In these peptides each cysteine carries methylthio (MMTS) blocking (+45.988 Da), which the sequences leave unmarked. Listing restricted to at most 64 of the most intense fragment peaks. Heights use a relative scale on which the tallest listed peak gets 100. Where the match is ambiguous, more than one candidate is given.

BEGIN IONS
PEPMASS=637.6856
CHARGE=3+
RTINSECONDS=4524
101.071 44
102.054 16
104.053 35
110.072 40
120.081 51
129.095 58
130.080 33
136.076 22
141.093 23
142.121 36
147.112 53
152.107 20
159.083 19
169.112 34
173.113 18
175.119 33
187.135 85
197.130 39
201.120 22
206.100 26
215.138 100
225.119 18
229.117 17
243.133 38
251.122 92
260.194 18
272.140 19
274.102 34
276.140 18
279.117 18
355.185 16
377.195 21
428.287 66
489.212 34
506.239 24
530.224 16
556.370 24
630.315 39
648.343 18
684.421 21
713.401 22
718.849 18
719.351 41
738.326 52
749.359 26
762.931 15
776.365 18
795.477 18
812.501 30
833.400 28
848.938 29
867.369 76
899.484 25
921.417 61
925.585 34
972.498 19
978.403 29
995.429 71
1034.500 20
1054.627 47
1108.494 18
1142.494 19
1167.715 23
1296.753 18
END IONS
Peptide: LTGDVEEIEIQQKPALK, 99%
Mass error: -0.6 ppm
Intensity explained: 28%
Measured neutral mass: 1910.035 Da
Stretches of unproven order: G3-D4, Q11-K13, P14-A15
Explained peaks:
101.071 → immonium Q
102.054 → immonium E
147.112 → y1
197.130 → b2-H2O
215.138 → b2
260.194 → y2
274.102 → int TGD
428.287 → y4
713.401 → y12²⁺
762.931 → y13²⁺
795.477 → y7-NH3
812.501 → y7
899.484 → y16²⁺
925.585 → y8
1054.627 → y9
1167.715 → y10
1296.753 → y11

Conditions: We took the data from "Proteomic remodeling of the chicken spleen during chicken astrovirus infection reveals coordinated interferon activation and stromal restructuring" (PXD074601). Sample origin: Gallus gallus. Experimental condition: strain: specific-pathogen-free White Leghorn; material: spleen; time: 4 days post-infection. Protease: trypsin. Data were collected on Q Exactive.